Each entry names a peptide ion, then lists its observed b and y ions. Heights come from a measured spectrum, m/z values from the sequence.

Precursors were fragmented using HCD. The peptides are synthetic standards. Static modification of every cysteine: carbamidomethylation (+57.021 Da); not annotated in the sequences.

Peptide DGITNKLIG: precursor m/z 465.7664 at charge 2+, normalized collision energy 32
173.056=9 b2;
189.123=41 y2;
286.140=15 b3;
387.187=10 b4;
430.302=12 y4;
501.230=6 b5;
544.345=7 y5;
629.325=23 b6;
645.393=31 y6;
742.409=100 b7

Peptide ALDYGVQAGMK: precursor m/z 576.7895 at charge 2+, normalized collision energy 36
147.113=21 y1;
185.128=82 b2;
278.153=13 y2;
300.155=61 b3;
335.175=44 y3;
406.212=73 y4;
427.215=2 y8++;
520.240=2 b5;
534.270=40 y5;
633.339=23 y6;
690.360=100 y7;
853.424=58 y8;
968.451=82 y9;
1081.535=2 y10

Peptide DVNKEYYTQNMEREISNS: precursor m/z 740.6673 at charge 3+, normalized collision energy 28
106.050=33 y1;
215.103=46 b2;
220.093=37 y2;
307.125=31 y3;
329.146=11 b3;
507.232=8 b8++;
586.283=35 b5;
705.353=37 y6;
749.346=42 b6;
834.395=42 y7;
836.375=21 b13++;
900.896=100 b14++;
957.439=58 b15++;
965.436=24 y8;
1000.955=39 b16++;
1013.457=21 b8;
1057.976=29 b17++;
1079.479=28 y9

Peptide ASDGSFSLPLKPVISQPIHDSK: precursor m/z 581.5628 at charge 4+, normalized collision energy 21
159.076=35 b2;
234.145=9 y2;
274.103=5 b3;
331.125=4 b4;
348.687=6 y6++;
418.157=2 b5;
456.233=2 y8++;
486.231=1 y4;
520.303=6 y14+++;
557.998=2 y15+++;
587.009=7 y16+++;
610.835=5 y11++;
636.031=19 y17+++;
665.042=12 y18+++;
684.049=35 y19+++;
696.367=14 y6;
697.369=7 b20+++;
722.392=100 y20+++;
751.402=27 y21+++;
765.341=1 b8;
779.951=21 y14++;
836.493=2 y15++;
880.009=5 y16++;
911.458=1 y8

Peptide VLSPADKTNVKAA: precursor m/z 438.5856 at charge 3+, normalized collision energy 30
161.092=16 y2;
213.160=66 b2;
289.187=21 y3;
300.192=12 b3;
366.224=2 y7++;
388.255=4 y4;
406.729=1 b8++;
423.738=6 y8++;
459.256=20 y9++;
502.298=4 y5;
507.783=100 y10++;
551.299=75 y11++;
603.346=9 y6;
607.841=8 y12++;
731.441=6 y7;
846.468=11 y8;
917.505=12 y9;
926.494=2 b9;
1014.558=5 y10

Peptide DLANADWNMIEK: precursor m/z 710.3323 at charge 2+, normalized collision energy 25
147.113=19 y1;
229.118=100 b2;
276.155=24 y2;
300.155=41 b3;
389.239=15 y3;
414.198=13 b4;
485.235=18 b5;
520.280=11 y4;
596.277=23 y10++;
634.323=27 y5;
820.402=47 y6;
935.429=82 y7;
1006.466=84 y8;
1120.509=93 y9;
1191.546=60 y10

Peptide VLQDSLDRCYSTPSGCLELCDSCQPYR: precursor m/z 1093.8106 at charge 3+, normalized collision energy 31
175.119=14 y1;
213.160=14 b2;
338.182=7 y2;
341.218=7 b3;
435.235=82 y3;
456.245=3 b4;
563.294=14 y4;
599.753=3 y9++;
625.795=2 b10++;
723.324=16 y5;
771.388=2 b7;
810.356=46 y6;
920.404=7 b16++;
921.384=73 y15++;
925.383=44 y7;
927.489=7 b8;
971.908=9 y16++;
1041.467=6 b18++;
1085.414=100 y8;
1198.498=69 y9;
1250.583=34 b10;
1255.022=6 y20++;
1312.535=2 y21++;
1327.541=47 y10;
1337.615=24 b11;
1438.663=80 b12;
1440.625=29 y11;
1470.107=9 y24++;
1534.136=7 y25++;
1622.748=3 b14;
1657.677=3 y13;
1841.761=5 y15

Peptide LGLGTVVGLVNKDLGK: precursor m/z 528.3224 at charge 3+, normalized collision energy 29
147.113=3 y1;
171.113=18 b2;
204.134=7 y2;
284.197=3 b3;
317.218=12 y3;
341.218=1 b4;
387.229=1 y7++;
432.245=3 y4;
472.282=9 y9++;
521.816=19 y10++;
541.334=1 b6;
560.340=2 y5;
571.351=14 y11++;
621.874=18 y12++;
650.385=84 y13++;
674.383=9 y6;
697.424=1 b8;
706.927=37 y14++;
735.438=100 y15++;
773.452=10 y7;
886.536=5 y8;
943.557=34 y9;
1042.625=19 y10;
1141.694=4 y11;
1266.742=1 b13

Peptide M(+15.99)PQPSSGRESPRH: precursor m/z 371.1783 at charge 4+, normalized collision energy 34
156.077=53 y1;
205.119=4 y3++;
245.095=12 b2;
248.635=3 y4++;
280.147=2 y7+++;
309.158=97 y8+++;
312.178=6 y2;
338.169=2 y9+++;
370.520=20 y10+++;
373.154=14 b3;
391.207=2 y6++;
409.231=18 y3;
419.718=27 y7++;
463.234=83 y8++;
496.263=13 y4;
506.750=100 y9++;
555.276=37 y10++;
619.305=4 y11++;
625.305=9 y5

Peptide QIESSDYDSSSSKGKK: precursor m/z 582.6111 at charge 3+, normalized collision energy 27
147.113=7 y1;
242.150=8 b2;
317.698=1 y6++;
332.229=3 y3;
361.214=2 y7++;
371.193=1 b3;
404.730=13 y8++;
462.243=10 y9++;
543.775=22 y10++;
547.356=2 y5;
601.288=22 y11++;
634.388=4 y6;
644.804=47 y12++;
660.284=1 b6;
688.320=100 y13++;
721.420=4 y7;
752.842=88 y14++;
800.360=5 b15++;
808.452=8 y8;
809.384=5 y15++;
923.479=5 y9;
1086.543=2 y10

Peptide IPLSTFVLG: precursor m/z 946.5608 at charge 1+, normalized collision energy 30
189.123=6 y2;
211.144=78 b2;
288.192=6 y3;
324.228=34 b3;
411.260=35 b4;
512.308=33 b5;
659.376=62 b6;
758.445=100 b7;
833.477=12 y8;
871.529=23 b8

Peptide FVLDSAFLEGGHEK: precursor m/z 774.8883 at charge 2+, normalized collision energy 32
147.113=5 y1;
247.144=100 b2;
276.155=6 y2;
360.228=7 b3;
413.214=18 y3;
458.730=3 y8++;
470.236=11 y4;
475.255=8 b4;
494.248=4 y9++;
527.257=49 y5;
537.764=7 y10++;
562.287=2 b5;
595.278=4 y11++;
633.324=5 b6;
651.820=10 y12++;
656.300=42 y6;
701.354=2 y13++;
769.384=49 y7;
780.393=2 b7;
916.452=63 y8;
987.489=35 y9;
1074.521=58 y10;
1189.548=71 y11;
1302.632=93 y12;
1401.701=2 y13;
1402.664=1 b13

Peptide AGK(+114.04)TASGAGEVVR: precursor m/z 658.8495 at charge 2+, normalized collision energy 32
175.119=8 y1;
274.187=4 y2;
344.193=4 y7++;
371.204=54 b3;
373.256=6 y3;
472.251=16 b4;
543.289=9 b5;
559.320=13 y5;
594.820=12 y11++;
623.331=4 y12++;
630.357=14 y6;
687.378=37 y7;
758.379=3 b8;
774.410=68 y8;
845.448=76 y9;
944.443=1 b10;
946.495=100 y10